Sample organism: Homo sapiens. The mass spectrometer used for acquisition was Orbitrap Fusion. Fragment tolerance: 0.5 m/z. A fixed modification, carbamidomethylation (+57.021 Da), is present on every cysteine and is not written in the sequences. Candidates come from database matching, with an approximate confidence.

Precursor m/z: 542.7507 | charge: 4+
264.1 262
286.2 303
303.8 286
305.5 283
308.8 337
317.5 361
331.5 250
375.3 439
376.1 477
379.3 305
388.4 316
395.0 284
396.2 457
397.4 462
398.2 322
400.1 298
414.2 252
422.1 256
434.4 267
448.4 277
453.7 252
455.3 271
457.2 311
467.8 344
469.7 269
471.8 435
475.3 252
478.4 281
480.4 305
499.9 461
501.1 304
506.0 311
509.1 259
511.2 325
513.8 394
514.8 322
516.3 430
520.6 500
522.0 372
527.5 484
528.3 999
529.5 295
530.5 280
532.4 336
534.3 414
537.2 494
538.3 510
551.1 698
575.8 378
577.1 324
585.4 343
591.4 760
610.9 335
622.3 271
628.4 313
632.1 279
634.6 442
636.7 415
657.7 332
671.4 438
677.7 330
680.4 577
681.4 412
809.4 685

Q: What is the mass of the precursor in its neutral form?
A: It comes to 2166.974 Da, via (m/z − 1.00728) × 4.

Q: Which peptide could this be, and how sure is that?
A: R(+10.01)PK(+8.01)PHCFNCGSEEHQMK(+8.01)
Probability: 99%

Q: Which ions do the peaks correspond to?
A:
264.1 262 b2
286.2 303 y2
303.8 286 n/a
305.5 283 n/a
308.8 337 n/a
317.5 361 n/a
331.5 250 n/a
375.3 439 n/a
376.1 477 n/a
379.3 305 n/a
388.4 316 n/a
395.0 284 n/a
396.2 457 n/a
397.4 462 n/a
398.2 322 n/a
400.1 298 n/a
414.2 252 y3
422.1 256 n/a
434.4 267 n/a
448.4 277 n/a
453.7 252 n/a
455.3 271 n/a
457.2 311 n/a
467.8 344 n/a
469.7 269 n/a
471.8 435 n/a
475.3 252 n/a
478.4 281 n/a
480.4 305 n/a
499.9 461 n/a
501.1 304 n/a
506.0 311 n/a
509.1 259 n/a
511.2 325 n/a
513.8 394 n/a
514.8 322 n/a
516.3 430 n/a
520.6 500 n/a
522.0 372 n/a
527.5 484 n/a
528.3 999 b8++
529.5 295 n/a
530.5 280 n/a
532.4 336 n/a
534.3 414 n/a
537.2 494 n/a
538.3 510 p-H2O++++
551.1 698 n/a
575.8 378 n/a
577.1 324 n/a
585.4 343 n/a
591.4 760 n/a
610.9 335 n/a
622.3 271 n/a
628.4 313 n/a
632.1 279 n/a
634.6 442 n/a
636.7 415 n/a
657.7 332 n/a
671.4 438 n/a
677.7 330 n/a
680.4 577 y5 or b11++
681.4 412 n/a
809.4 685 y6